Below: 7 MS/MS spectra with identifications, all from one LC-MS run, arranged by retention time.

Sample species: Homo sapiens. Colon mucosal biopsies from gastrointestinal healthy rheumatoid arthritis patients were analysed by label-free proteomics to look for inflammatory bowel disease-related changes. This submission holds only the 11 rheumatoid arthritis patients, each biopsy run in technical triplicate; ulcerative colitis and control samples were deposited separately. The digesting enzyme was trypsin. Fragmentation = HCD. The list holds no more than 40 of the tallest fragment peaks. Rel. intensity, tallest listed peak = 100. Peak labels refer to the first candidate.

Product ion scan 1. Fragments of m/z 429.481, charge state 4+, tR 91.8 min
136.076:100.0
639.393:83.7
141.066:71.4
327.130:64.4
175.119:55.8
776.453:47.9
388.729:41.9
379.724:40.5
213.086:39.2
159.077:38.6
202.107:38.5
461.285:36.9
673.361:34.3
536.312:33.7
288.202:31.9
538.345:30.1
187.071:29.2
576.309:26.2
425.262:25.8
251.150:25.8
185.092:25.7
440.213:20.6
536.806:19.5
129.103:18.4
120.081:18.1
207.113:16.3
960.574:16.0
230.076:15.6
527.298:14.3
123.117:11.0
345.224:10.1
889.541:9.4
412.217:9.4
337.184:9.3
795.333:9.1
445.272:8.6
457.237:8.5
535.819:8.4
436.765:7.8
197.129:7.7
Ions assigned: 175.119 y1, 288.202 y2, 425.262 y3, 538.345 y4, 639.393 y5, 776.453 y6, 388.729 y6(2+), 889.541 y7, 445.272 y7(2+), 960.574 y8, 187.071 b2, 379.724 y6-H2O(2+), 535.819 y9-H2O(2+), 536.312 y9-NH3(2+), 159.077 a2, 185.092 internal-DP-CO, 213.086 internal-DP, 230.076 internal-DN, 251.150 internal-LH, 327.130 internal-PDN, 440.213 internal-PDNL
Sequence: ADPDNLQALHTLHLR with an M+1 precursor
How sure: high
Modified residues: none
Elemental formula: C74H120N24O23
Calculated mass: 1712.8958 Da
Species: Homo sapiens
Residues the ladder does not order: A1-D2, P3-Q7

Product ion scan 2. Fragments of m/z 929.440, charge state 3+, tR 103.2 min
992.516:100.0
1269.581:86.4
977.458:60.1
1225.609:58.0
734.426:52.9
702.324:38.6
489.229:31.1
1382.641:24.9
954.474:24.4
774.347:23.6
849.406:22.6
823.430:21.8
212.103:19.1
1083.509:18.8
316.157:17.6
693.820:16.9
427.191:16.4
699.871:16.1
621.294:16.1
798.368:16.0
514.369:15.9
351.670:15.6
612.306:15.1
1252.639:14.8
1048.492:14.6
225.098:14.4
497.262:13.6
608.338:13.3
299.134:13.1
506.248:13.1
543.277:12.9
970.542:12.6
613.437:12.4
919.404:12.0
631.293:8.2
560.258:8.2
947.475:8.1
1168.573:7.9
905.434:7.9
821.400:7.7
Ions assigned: 608.338 y5, 823.430 y7, 954.474 y8, 1083.509 y9, 1269.581 y11, 1382.641 y12, 225.098 b2, 212.103 b4(2+), 560.258 b5, 631.293 b6, 316.157 b6(2+), 702.324 b7, 351.670 b7(2+), 849.406 b8, 977.458 b9, 489.229 b9(2+), 693.820 b13-NH3(2+), 821.400 a8, 299.134 internal-PNS, 427.191 internal-QPNS
Sequence: HSTPHAAFQPNSQIGEEMSQNSFIK with an M+1 precursor
How sure: high
Modified residues: none
Elemental formula: C120H181N35O40S
Calculated mass: 2784.2926 Da
Species: Homo sapiens
Residues the ladder does not order: H1-S2, T3-P4, P10-Q13, G15-E16, S19-Q20, N21-K25

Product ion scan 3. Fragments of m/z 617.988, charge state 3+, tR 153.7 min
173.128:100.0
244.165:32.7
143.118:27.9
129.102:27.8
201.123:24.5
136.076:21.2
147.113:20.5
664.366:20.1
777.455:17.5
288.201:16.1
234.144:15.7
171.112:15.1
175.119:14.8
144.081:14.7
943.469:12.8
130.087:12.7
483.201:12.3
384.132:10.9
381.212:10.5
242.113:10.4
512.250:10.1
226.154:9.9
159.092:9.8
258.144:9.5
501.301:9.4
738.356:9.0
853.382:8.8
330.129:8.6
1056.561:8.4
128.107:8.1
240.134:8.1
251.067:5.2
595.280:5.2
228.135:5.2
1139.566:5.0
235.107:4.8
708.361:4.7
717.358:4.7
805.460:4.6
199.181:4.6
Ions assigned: 147.113 y1, 234.144 y2, 381.212 y3, 512.250 y4, 943.469 y8, 1056.561 y9, 201.123 b2, 129.102 y1-H2O, 130.087 y1-NH3, 173.128 a2
Sequence: SITVEQHIGNIFMFSK with an M+1 precursor
How sure: high
Modified residues: none
Elemental formula: C84H131N21O24S
Calculated mass: 1849.9397 Da
Species: Homo sapiens
Residues the ladder does not order: S1-I2, T3-H7, G9-F12

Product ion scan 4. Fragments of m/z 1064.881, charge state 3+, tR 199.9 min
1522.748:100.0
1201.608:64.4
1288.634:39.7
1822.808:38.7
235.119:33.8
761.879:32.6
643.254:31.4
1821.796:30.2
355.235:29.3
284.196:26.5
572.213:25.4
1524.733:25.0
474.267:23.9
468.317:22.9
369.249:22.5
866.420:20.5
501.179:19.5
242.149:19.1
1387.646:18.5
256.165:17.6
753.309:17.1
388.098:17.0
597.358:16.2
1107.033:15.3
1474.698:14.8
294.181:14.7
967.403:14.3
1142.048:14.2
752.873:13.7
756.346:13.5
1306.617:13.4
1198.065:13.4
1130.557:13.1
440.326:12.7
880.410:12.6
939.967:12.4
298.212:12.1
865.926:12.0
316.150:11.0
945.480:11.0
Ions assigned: 474.267 y4, 1201.608 y11, 1288.634 y12, 1522.748 y14, 761.879 y14(2+), 1142.048 y22(2+), 284.196 b3, 355.235 b4, 468.317 b5, 752.873 y14-H2O(2+), 440.326 a5, 235.119 internal-PH, 256.165 internal-ALA, 298.212 internal-LAL, 369.249 internal-ALAL
Sequence: VALALLEAQAATGTIMDPHSPESLSVDEAVR with an M+1 precursor
How sure: high
Modified residues: none
Elemental formula: C137H227N37O48S
Calculated mass: 3190.6180 Da
Species: Homo sapiens
Residues the ladder does not order: V1-L3, L6-Q9, A10-D17, P18-H19, P21-D27, E28-R31

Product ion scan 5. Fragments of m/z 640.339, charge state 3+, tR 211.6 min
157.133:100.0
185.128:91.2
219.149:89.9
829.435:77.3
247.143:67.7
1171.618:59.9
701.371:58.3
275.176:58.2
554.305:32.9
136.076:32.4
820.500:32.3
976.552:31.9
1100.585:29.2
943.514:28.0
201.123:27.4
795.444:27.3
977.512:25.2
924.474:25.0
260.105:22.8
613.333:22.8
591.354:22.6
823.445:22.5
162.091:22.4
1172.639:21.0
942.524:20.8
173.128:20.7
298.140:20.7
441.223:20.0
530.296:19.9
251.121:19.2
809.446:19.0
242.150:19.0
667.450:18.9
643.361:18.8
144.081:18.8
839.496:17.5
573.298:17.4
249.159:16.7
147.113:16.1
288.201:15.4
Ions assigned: 441.223 y3, 554.305 y4, 701.371 y5, 829.435 y6, 942.524 y7, 1100.585 y9, 1171.618 y10, 247.143 b2, 219.149 a2
Sequence: VFMQQLASALQFLHER with an M+1 precursor
How sure: high
Modified residues: none
Elemental formula: C87H136N24O23S
Calculated mass: 1916.9931 Da
Species: Homo sapiens
Residues the ladder does not order: V1-F2, M3-L6, S8-A9, H14-R16

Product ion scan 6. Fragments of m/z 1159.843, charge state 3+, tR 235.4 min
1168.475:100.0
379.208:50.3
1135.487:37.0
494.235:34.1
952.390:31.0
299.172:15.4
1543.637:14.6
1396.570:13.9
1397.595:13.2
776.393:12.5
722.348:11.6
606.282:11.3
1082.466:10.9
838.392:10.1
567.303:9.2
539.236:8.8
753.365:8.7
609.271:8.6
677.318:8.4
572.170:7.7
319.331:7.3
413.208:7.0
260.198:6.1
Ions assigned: 379.208 y3, 494.235 y4, 609.271 y5, 722.348 y6, 952.390 y8, 1168.475 y10, 1396.570 y12, 1543.637 y13, 606.282 b5, 677.318 b6, 776.393 b7, 1135.487 b10, 838.392 b15(2+), 299.172 internal-QAV
Sequence: KADYQAVDDEIEANLEEFDISEDDIDDGFR with an M+1 precursor
How sure: high
Modified residues: none
Elemental formula: C148H218N36O61
Calculated mass: 3475.5063 Da
Species: Homo sapiens
Residues the ladder does not order: K1-Q5, D8-E10, I11-L15, D19-I20, S21-E22, G28-R30

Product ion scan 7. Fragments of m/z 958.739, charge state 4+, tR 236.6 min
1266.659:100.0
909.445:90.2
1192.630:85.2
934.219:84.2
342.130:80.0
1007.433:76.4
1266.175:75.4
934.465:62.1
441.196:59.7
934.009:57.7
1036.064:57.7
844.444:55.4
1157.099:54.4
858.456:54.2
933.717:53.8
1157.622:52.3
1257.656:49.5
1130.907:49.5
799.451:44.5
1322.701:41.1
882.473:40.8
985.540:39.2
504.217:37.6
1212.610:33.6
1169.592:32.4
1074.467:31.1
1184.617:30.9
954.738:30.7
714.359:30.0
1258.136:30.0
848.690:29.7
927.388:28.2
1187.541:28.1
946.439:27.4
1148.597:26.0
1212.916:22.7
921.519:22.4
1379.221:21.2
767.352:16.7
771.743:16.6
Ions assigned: 858.456 y7, 799.451 y13(2+), 985.540 y16(2+), 1036.064 y17(2+), 1157.099 y19(2+), 771.743 y19(3+), 1192.630 y20(2+), 1266.175 y21(2+), 844.444 y21(3+), 1322.701 y22(2+), 1379.221 y23(2+), 1130.907 y28(3+), 933.717 y31(4+), 441.196 b4, 767.352 b7, 927.388 b8, 1074.467 b9, 1187.541 b10, 1148.597 y19-NH3(2+), 1257.656 y21-NH3(2+), 342.130 internal-PED
Sequence: VPEDPTQC(cam)FLLFANQTEKDIILREDLEELQAR with an M+1 precursor
How sure: high
Modified residues: carbamidomethylation on C8
Elemental formula: C168H268N44O56S
Calculated mass: 3829.9197 Da
Species: Homo sapiens
Residues the ladder does not order: P2-D4, P5-Q7, N14-Q15, E17-D19, I20-D25, L26-R32